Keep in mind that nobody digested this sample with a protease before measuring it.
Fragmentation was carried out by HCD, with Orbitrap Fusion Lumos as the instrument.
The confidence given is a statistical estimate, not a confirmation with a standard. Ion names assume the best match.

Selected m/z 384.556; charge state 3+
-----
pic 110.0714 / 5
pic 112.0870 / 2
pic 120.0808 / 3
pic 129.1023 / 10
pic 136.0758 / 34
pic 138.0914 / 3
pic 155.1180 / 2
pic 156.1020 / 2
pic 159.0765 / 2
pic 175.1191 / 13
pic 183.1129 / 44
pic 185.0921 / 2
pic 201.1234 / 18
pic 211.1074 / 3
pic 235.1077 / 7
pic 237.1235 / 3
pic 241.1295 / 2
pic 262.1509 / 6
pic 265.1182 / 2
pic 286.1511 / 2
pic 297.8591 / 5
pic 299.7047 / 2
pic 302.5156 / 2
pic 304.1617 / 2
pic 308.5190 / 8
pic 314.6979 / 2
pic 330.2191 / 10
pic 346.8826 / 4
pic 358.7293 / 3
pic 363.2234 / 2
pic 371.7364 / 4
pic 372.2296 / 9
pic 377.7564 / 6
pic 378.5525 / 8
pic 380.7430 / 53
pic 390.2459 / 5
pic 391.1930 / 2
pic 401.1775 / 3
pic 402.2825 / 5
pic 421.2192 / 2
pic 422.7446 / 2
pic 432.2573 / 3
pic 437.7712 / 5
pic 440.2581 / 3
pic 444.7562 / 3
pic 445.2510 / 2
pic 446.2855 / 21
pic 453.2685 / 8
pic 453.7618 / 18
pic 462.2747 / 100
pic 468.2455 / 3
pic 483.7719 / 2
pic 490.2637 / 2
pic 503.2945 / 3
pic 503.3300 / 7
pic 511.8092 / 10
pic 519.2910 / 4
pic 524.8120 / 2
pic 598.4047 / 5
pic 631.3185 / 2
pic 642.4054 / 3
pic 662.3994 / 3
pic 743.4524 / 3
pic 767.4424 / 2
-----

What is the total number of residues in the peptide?
It contains 9 residues.

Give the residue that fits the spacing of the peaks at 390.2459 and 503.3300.
Gap 113.0841: leucine or isoleucine (L/I), residue mass 113.0841.

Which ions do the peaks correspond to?
y1 +R	175.1191
y2 +S	262.1509
y3 +K	390.2459
y4 +L	503.3300
y5^2 +R	330.2191
y6^2 +T	380.7430
y7^2 +Y	462.2747
y7^3	308.5190
y8^2 +V	511.8092
y5-17	642.4054
y6-17	743.4524
y6-18^2	371.7364
y7-18^2	453.2685
y7-17^2	453.7618
y8-17^2	503.2945
b2-18	211.1074
b5-18	631.3185
a2	201.1234
precursor-18^3	378.5525
int. YT-28	237.1235
int. YT	265.1182
int. YTR	421.2192
R-17 immonium	112.0870
Y immonium	136.0758

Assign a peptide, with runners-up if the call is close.
  EVYTRLKSR: 99%